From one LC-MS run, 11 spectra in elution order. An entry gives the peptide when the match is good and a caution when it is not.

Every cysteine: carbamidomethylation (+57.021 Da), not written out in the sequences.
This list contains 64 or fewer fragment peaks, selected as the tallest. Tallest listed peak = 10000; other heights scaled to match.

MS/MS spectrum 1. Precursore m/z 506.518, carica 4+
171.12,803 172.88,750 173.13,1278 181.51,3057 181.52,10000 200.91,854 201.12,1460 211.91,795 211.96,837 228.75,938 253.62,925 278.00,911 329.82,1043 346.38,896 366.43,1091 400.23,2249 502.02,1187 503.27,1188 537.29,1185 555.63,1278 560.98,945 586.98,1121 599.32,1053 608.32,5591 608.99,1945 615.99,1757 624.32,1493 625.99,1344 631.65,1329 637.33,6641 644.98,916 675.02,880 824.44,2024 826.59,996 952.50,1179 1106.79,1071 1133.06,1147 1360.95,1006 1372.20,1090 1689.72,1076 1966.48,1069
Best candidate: LSSAM(+15.99)RPALQQSLSHPQR
Estimated confidence: 90%
Formula: C84H143N29O27S; Backbone bonds with an ion: 8 of 17; Order not shown by the fragments: S3-A4, M5-Q10, S12-L13, P16-R18
What each peak is: 637.33 is y17+++ | 608.32 is y16+++ | 400.23 is y3 | 824.44 is y7 | 624.32 is y5 | 201.12 is b2 | 173.13 is a2 | 555.63 is y14+++ | 502.02 is precursor-H2O++++ | 537.29 is y4 | 952.50 is y8 | 675.02 is precursor+++

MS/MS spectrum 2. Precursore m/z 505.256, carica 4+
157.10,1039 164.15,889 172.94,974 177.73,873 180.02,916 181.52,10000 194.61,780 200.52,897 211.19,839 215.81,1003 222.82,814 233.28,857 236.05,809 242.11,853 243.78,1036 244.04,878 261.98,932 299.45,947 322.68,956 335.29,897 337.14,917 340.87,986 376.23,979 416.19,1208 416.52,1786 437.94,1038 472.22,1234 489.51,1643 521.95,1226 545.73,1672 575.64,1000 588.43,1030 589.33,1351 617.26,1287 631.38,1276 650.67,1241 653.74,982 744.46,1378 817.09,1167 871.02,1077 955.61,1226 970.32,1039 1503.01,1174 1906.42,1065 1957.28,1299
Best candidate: AKADSHFADM(+15.99)PSLQVEKK
Estimated confidence: 60%
What each peak is: 545.73 is b10++ | 744.46 is y6 | 631.38 is y5 | 472.22 is b9++

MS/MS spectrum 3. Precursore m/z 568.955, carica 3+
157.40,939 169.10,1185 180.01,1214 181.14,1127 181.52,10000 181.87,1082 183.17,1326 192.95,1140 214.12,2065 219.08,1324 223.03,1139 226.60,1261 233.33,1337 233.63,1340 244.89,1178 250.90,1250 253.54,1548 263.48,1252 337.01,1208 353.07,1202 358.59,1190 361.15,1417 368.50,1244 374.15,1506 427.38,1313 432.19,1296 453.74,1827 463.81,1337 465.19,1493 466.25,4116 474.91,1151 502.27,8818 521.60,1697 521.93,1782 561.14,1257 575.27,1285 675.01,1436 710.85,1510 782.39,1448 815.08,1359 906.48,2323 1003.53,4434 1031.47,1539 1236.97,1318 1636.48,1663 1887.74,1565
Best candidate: AAAAAM(+15.99)AQPPETLPHGR
Estimated confidence: 90%
Formula: C72H117N23O23S; Backbone bonds with an ion: 6 of 16; Order not shown by the fragments: A5-Q8, P10-L13, P14-R17
What each peak is: 502.27 is y9++ | 1003.53 is y9 | 466.25 is y4 | 906.48 is y8 | 214.12 is b3 | 453.74 is y8++ | 521.93 is y15+++ isotope | 521.60 is y15+++ | 710.85 is y13++ | 361.15 is internal AAAM(+15.99) | 233.63 is y4++

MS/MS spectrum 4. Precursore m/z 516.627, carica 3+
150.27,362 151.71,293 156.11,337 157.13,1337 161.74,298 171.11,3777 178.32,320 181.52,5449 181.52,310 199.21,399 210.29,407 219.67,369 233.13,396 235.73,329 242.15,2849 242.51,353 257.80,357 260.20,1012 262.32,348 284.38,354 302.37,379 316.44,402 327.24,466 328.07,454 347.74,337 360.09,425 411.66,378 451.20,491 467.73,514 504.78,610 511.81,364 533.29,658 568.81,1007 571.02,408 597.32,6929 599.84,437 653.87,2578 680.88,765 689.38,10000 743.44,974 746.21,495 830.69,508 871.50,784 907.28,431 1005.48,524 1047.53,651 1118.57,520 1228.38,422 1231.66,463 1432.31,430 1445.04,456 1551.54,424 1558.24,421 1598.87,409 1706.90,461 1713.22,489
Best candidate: AVAIGAGHQAANNLLK
Estimated confidence: 99%
Formula: C67H114N22O20; Backbone bonds with an ion: 9 of 15; Order not shown by the fragments: A1-V2, A10-L14, L15-K16
What each peak is: 689.38 is y14++ | 597.32 is y12++ | 171.11 is b2 | 242.15 is b3 | 653.87 is y13++ | 260.20 is y2 | 568.81 is y11++ | 743.44 is y7 | 871.50 is y8 | 680.88 is y14-NH3++ | 533.29 is y10++ | 504.78 is y9++

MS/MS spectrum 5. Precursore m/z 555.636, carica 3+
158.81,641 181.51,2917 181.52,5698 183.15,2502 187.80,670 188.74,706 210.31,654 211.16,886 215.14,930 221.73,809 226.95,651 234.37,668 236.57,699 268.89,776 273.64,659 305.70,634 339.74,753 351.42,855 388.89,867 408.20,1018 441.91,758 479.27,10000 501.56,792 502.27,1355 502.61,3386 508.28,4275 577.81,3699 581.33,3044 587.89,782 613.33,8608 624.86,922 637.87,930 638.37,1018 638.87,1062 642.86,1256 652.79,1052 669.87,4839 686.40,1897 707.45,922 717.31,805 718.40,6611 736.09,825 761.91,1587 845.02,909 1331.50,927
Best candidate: AASPLAGRPPIM(+15.99)PNTR
Estimated confidence: 90%
Formula: C71H121N23O21S; Backbone bonds with an ion: 5 of 15; Order not shown by the fragments: G7-R16
What each peak is: 479.27 is y13+++ | 613.33 is y11++ | 718.40 is y13++ | 669.87 is y12++ | 508.28 is y14+++ | 577.81 is y10++ | 581.33 is y11-CH4SO++ | 686.40 is y13-CH4SO++ | 761.91 is y14++ | 638.87 is y12-CH4SO++ 2nd isotope | 638.37 is y12-CH4SO++ isotope | 637.87 is y12-CH4SO++

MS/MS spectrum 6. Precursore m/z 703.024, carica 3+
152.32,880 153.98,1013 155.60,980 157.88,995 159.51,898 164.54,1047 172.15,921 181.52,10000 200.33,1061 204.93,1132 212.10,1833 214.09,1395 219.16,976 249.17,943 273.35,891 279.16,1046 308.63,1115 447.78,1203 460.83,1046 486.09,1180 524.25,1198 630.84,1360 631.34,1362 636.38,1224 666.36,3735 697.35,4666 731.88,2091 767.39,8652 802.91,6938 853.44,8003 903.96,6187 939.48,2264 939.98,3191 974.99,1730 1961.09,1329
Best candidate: GTAATTAAMAAALQRPSSSSTR
Estimated confidence: 90%
Formula: C84H147N29O32S; Backbone bonds with an ion: 9 of 21; Order not shown by the fragments: G1-T2, A11-R22
What each peak is: 767.39 is y15++ | 853.44 is y17++ | 802.91 is y16++ | 903.96 is y18++ | 697.35 is precursor-NH3+++ | 666.36 is y13++ | 939.98 is y19++ isotope | 939.48 is y19++ | 731.88 is y14++ | 212.10 is b3-H2O | 974.99 is y20++ | 631.34 is y12++ isotope | 630.84 is y12++

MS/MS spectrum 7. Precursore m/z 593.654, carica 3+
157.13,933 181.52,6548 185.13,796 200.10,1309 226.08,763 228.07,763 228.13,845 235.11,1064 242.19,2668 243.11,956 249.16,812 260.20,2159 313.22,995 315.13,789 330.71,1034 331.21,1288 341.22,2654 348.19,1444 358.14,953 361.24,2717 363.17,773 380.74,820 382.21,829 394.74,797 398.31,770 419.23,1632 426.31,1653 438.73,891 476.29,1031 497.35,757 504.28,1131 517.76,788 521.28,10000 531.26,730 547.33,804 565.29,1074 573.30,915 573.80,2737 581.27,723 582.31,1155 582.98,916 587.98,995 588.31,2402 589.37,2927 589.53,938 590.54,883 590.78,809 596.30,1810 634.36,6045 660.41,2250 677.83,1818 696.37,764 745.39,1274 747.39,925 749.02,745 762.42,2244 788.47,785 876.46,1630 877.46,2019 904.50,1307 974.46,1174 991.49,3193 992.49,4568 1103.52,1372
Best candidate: LKALYAQDNQICTLK
Estimated confidence: 99%
Formula: C78H131N21O24S; Backbone bonds with an ion: 12 of 14; Order not shown by the fragments: L1-K2, L14-K15
What each peak is: 521.28 is y4 | 634.36 is y5 | 991.49 is y8 | 589.37 is b5 | 361.24 is y3 | 242.19 is b2 | 660.41 is b6 | 762.42 is y6 | 260.20 is y2 | 426.31 is b4 | 419.23 is internal ALYA | 876.46 is y7 | 348.19 is internal ALY | 200.10 is internal AQ | 745.39 is y6-NH3 | 974.46 is y8-NH3 | 235.11 is internal YA | 330.71 is b6++ | 476.29 is internal KALY | 313.22 is b3 | 587.98 is precursor-NH3+++ | 243.11 is internal NQ | 358.14 is internal QDN | 157.13 is internal AL-CO | 573.30 is b10++ | 438.73 is y7++ | 394.74 is b7++ | 185.13 is internal AL | 315.13 is internal AQD | 788.47 is b7 | 363.17 is internal YAQ | 398.31 is a4

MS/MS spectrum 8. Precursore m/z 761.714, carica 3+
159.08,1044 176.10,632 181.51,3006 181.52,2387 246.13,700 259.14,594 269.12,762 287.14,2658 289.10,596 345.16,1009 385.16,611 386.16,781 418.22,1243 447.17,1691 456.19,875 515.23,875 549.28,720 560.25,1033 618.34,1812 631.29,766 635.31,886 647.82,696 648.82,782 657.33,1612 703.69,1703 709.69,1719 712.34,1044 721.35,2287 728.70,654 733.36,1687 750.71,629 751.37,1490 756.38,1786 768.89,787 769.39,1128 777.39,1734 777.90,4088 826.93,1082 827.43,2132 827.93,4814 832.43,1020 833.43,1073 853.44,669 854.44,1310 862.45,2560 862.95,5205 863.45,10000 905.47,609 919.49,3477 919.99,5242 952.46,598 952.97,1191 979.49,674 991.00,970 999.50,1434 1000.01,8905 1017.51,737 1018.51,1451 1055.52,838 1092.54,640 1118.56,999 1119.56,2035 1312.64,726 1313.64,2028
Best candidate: TGQCLAVLQGHTNAVDTVGWR
Estimated confidence: 99%
Formula: C97H155N31O31S; Backbone bonds with an ion: 13 of 20; Order not shown by the fragments: T1-G2, L8-Q9, G10-H11, N13-A14, T17-V18, G19-R21
What each peak is: 863.45 is y16++ 2nd isotope | 862.95 is y16++ isotope | 287.14 is b3 | 862.45 is y16++ | 827.43 is y15++ isotope | 618.34 is y5 | 777.39 is y14++ | 447.17 is b4 | 733.36 is y6 | 999.50 is y9-H2O | 418.22 is y3 | 952.97 is b19-H2O++ | 826.93 is y15++ | 833.43 is y7 isotope | 159.08 is b2 | 712.34 is b7-H2O | 560.25 is b5 | 832.43 is y7 | 345.16 is internal CLA | 1118.56 is y10 | 631.29 is b6 | 269.12 is b3-H2O | 1017.51 is y9 | 1312.64 is y12 | 647.82 is y12-H2O++ | 853.44 is y16-H2O++ | 259.14 is a3

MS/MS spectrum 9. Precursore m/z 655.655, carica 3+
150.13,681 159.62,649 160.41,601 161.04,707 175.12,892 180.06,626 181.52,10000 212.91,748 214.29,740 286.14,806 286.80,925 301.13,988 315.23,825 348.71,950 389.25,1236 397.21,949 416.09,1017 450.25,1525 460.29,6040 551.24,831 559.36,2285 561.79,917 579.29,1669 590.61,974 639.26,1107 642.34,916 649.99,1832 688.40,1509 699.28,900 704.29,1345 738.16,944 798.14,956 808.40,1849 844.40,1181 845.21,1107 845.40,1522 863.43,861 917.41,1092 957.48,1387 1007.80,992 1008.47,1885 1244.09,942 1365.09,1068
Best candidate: YHPGLEFLAETQEFQR
Estimated confidence: 90%
Formula: C90H129N23O27; Backbone bonds with an ion: 7 of 15; Order not shown by the fragments: Y1-H2, P3-F7, A9-E10, T11-Q12, F14-Q15
What each peak is: 1008.47 is y8 | 808.40 is y6 | 579.29 is y4 | 450.25 is y3 | 957.48 is b8 | 844.40 is b7 | 301.13 is b2 | 397.21 is internal PGLE | 175.12 is y1
Apparently also in the isolation window: GEFHLFADDDEEVAITR/3 at m/z 655.31, with 389.25 is y3 | 460.29 is y4 | 559.36 is y5 | 688.40 is y6 | 917.41 is b8

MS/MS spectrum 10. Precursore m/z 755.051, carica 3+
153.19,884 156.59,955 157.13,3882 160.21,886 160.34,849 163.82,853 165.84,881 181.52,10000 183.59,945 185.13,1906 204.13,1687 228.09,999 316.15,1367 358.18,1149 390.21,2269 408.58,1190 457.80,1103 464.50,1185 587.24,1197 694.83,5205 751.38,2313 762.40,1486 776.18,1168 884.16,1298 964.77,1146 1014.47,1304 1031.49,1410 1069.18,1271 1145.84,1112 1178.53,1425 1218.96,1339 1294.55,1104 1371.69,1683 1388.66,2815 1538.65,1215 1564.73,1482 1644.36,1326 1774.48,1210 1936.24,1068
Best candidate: AIVSDLYLPIM(+15.99)QEQQQWGK
Estimated confidence: 90%
Formula: C102H159N25O31S; Backbone bonds with an ion: 7 of 18; Order not shown by the fragments: A1-I2, V3-Y7, P9-I10, Q12-Q16, G18-K19
What each peak is: 694.83 is y11++ | 157.13 is a2 | 1388.66 is y11 | 751.38 is y12++ | 390.21 is y3 | 185.13 is b2 | 204.13 is y2 | 762.40 is b7 | 1178.53 is y9 | 1031.49 is y8 | 316.15 is internal SDL | 1014.47 is y8-NH3 | 358.18 is internal PIM(+15.99)

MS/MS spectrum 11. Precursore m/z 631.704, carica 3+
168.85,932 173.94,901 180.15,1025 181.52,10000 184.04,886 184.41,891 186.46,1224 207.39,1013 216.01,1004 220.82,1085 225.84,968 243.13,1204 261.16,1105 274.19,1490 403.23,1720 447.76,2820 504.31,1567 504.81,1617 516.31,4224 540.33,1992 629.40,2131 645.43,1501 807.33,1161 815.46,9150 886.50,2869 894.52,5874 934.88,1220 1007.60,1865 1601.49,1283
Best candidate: LLRWPLDLAGELIEVR
Estimated confidence: 90%
Formula: C88H145N23O23; Backbone bonds with an ion: 7 of 15; Order not shown by the fragments: L1-D7, G10-E11, V15-R16
What each peak is: 815.46 is y7 | 894.52 is b7 | 516.31 is y4 | 886.50 is y8 | 447.76 is b7++ | 629.40 is y5 | 1007.60 is b8 | 403.23 is y3 | 504.81 is b8++ isotope | 504.31 is b8++ | 274.19 is y2 | 243.13 is internal EL

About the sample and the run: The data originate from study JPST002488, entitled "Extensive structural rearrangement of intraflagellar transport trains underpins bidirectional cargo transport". Sample from Chlamydomonas reinhardtii. The sample: strain: CC-4422 (dhc1b-3, mt+); genotype: dhc1b-3 temperature-sensitive dynein-2 heavy chain mutant; material: cilia; treatment: 34 °C for 10 hours, in situ DSSO cross-linking; medium: Tris-acetate-phosphate (TAP); extract: DSSO cross-linked peptides, size exclusion chromatography fraction; fraction: SEC C4. The proteins were cleaved with trypsin. The mass spectrometer used for acquisition was Orbitrap Eclipse.